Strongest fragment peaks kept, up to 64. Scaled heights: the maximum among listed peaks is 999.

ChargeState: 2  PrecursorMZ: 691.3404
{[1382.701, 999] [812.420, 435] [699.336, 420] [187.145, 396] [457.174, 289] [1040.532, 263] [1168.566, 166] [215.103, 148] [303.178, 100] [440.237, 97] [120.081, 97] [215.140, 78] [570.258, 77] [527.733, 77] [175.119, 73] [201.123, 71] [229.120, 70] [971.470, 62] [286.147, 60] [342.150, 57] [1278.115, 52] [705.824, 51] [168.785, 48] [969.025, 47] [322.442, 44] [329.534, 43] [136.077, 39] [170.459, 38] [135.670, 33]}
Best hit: C[Pyro-carbamidomethyl]VVDLLC[Carbamidomethyl]VHGAR (confidence 70%)
Neutral mass: 1380.666 Da
Peak labels:
y1+	175.119
y3+	303.178
y4+	440.237
y6+	699.336
y7+	812.420
y9+	1040.532
b3+	342.150
b4+	457.174
b5+	570.258
internal DL-CO	201.123
internal VD	215.103
internal DL	229.120

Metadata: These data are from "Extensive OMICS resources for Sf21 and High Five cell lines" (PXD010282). Organisms in this study: Spodoptera frugiperda and Trichoplusia ni. Experimental condition: strain: High Five; material: cells; extract: tryptic peptides, high pH reversed-phase prefractionated; method: MaxQuant Andromeda peak list, HCD FTMS. Digested with trypsin. The software merged each recognised isotope cluster into one peak at charge 1.